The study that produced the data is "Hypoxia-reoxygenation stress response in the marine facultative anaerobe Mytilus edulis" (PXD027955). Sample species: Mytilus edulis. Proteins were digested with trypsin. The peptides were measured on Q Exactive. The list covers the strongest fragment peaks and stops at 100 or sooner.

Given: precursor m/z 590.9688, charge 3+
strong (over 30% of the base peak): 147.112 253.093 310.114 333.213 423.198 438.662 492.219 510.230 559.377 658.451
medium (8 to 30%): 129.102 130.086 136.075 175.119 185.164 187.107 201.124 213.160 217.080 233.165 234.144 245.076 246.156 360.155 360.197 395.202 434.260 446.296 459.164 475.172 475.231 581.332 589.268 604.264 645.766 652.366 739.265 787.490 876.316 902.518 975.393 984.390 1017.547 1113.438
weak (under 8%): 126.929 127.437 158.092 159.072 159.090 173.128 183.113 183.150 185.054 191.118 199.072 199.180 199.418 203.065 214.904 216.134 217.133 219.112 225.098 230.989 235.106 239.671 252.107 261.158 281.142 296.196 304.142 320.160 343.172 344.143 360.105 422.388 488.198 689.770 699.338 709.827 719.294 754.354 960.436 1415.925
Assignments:
y1 +K: 147.112
y3 +SV: 333.213
y4 +L: 446.296
y5 +L: 559.377
y6 +V: 658.451
y7 +E: 787.490
y8 +D: 902.518
y9 +D: 1017.547
b2 +DH: 253.093
b3 +G: 310.114
b4 +L: 423.198
b5 +S: 510.230
b6++ +P: 304.142
b7 +F: 754.354
b10 +DDE: 1113.438
y1-H2O: 129.102
y1-NH3: 130.086
b5-H2O: 492.219
b6-H2O: 589.268
a2: 225.098
a4: 395.202
internal-LS-CO: 173.128
internal-LS-H2O: 183.113
internal-VL-CO: 185.164
internal-SV: 187.107
internal-LS: 201.124
internal-VL: 213.160
internal-DE-CO: 217.080
internal-DE: 245.076
internal-DEV: 344.143
internal-DDE: 360.105
internal-PFD: 360.155
Interpretation: DHGLSPFDDEVLLSVK (prob. 0.95)
PTMs: none
Formula: C79H123N19O27
Precursor mass error: +0.6 ppm
Measured neutral mass: 1769.885 Da